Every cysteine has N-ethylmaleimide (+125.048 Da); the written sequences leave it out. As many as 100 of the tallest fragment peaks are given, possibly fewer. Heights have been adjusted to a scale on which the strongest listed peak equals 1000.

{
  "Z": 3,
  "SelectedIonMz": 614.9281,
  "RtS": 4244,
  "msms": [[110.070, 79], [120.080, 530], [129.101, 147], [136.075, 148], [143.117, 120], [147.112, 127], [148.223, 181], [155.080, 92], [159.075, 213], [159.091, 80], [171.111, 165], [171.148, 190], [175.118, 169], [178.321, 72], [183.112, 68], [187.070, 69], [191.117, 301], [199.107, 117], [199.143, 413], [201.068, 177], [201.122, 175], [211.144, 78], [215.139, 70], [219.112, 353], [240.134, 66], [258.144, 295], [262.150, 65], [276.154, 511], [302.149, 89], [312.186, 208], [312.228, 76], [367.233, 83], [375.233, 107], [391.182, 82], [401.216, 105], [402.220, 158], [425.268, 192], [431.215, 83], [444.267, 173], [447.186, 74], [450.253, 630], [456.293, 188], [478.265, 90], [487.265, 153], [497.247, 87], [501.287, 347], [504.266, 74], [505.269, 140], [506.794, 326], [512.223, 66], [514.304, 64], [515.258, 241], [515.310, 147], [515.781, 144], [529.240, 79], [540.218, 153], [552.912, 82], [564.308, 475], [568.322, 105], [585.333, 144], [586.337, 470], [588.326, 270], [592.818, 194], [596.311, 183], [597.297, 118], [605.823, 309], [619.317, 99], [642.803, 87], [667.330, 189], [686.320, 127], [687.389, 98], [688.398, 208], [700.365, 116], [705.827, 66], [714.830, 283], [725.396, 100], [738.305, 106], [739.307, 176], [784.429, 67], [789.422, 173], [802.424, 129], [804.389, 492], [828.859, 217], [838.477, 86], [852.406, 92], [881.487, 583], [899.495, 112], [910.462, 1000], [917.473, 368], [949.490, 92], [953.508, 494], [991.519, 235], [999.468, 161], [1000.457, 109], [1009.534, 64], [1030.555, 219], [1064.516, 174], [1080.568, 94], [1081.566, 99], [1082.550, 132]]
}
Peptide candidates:
1) DACGSGYDFDVYIHR (0.99)
Mods: only the fixed ones
Formula: C81H111N21O27S
Backbone bonds with an ion: 10 of 14
Observed mass: 1841.762 Da
Order taken from the database: D1-A2, G6-Y7, Y12-H14
Peak identities: 110.070 imm H; 120.080 imm F; 136.075 imm Y; 159.075 a2; 175.118 y1; 187.070 b2; 552.912 y13+++; 588.326 y4; 642.803 y10++; 686.320 y11++; 687.389 y5; 705.827 y12-H2O++; 714.830 y12++; 802.424 y6; 828.859 y13++; 949.490 y7; 1064.516 y8

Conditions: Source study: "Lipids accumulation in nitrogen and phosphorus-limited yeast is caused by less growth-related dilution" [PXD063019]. Species listed for the study: Yarrowia lipolytica and Rhodotorula toruloides. The sample: strain: IFO0880; material: cells; method: label-free data-dependent acquisition, Orbitrap Fusion Lumos. The protease used was trypsin. Dissociation method: HCD.